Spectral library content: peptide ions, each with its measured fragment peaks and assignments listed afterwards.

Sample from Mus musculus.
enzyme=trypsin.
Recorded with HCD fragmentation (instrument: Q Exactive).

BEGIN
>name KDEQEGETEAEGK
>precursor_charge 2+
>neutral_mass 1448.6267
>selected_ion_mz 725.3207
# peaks
101.108	0.087 (a1)
102.055	0.112 (immonium E)
129.102	0.936 (y1-H2O)
130.086	0.131 (y1-NH3)
147.113	0.277 (y1)
186.124	0.182 (y2-H2O)
187.107	0.078 (y2-NH3)
195.113	0.074
201.088	0.075 (EA internal)
204.134	1.000 (y2)
226.119	0.109 (b2-H2O)
227.103	0.105 (b2-NH3)
244.129	0.186 (b2)
258.109	0.080 (EQ internal)
315.166	0.123 (y3-H2O)
333.177	0.174 (y3)
355.161	0.114 (b3-H2O)
373.171	0.124 (b3)
399.149	0.070
404.213	0.336 (y4)
484.210	0.069 (b4-NH3)
533.259	0.101 (y5)
613.250	0.065 (b5-NH3)
634.302	0.226 (y6)
676.360	0.199
716.311	0.196 (precursor-H2O++)
716.808	0.462 (precursor-NH3++)
763.341	0.066 (y7)
816.327	0.096 (b7)
820.368	0.390 (y8)
949.403	0.156 (y9)
1046.419	0.096 (b9)
1077.474	0.083 (y10)
1117.458	0.114 (b10)
1206.506	0.149 (y11)
1229.462	0.102 (b11-NH3)
1246.501	0.266 (b11)
1303.504	0.080 (b12)
1304.508	0.132 (y12-NH3)
1321.541	0.393 (y12)
END
Match confidence: 0.99

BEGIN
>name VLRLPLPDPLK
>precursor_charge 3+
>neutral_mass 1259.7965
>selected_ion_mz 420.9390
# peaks
89.060	0.231
91.780	0.240
97.065	0.177
101.061	0.125
115.075	0.170
123.081	0.139
129.102	0.113 (y1-H2O)
133.086	0.460
147.112	0.476 (y1)
149.024	0.319
171.084	0.089
177.112	0.192
183.148	0.208 (LP-CO internal)
211.143	0.197 (LP internal)
213.087	0.306 (PD internal)
227.678	0.150
233.660	0.460
236.111	0.131
260.196	0.109 (y2)
276.204	0.701
285.169	0.264 (y5++)
286.118	0.105
290.202	0.898 (b5++)
332.746	0.314
357.248	1.000 (y3)
367.227	0.128
369.261	0.220 (b3)
383.281	0.123
385.238	0.175
438.921	0.116
482.346	0.548 (b4)
524.329	0.112
569.326	0.742 (y5)
664.483	0.125 (a6)
692.480	0.184 (b6)
750.792	0.099
936.719	0.120
1085.921	0.123
END
Match confidence: 0.99

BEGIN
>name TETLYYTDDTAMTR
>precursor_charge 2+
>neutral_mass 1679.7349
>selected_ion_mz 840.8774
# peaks
129.103	0.162
136.076	0.294 (immonium Y)
147.113	0.265
187.145	0.209 (TL-CO internal)
203.103	0.241 (a2)
213.087	0.163 (b2-H2O)
215.140	0.139 (TL internal)
231.097	0.505 (b2)
249.160	0.112
260.198	0.141
282.182	0.146
314.136	0.400 (b3-H2O)
332.146	0.454 (b3)
347.228	0.118
396.219	0.146
427.216	0.252 (b4-H2O)
428.287	0.995
445.229	0.112 (b4)
492.290	0.262
520.802	0.192
523.354	0.144
535.239	0.171
579.287	0.171 (y5)
625.836	0.160
694.319	0.161 (y6)
799.366	0.276
809.352	0.154 (y7)
832.407	0.377
832.920	0.252
886.523	0.300
910.394	0.644 (y8)
930.404	0.163
987.080	0.171
1006.933	0.152
1043.492	0.377
1073.464	1.000 (y9)
1169.551	0.165
1206.572	0.244
1236.515	0.632 (y10)
1350.648	0.233
END
Match confidence: 0.99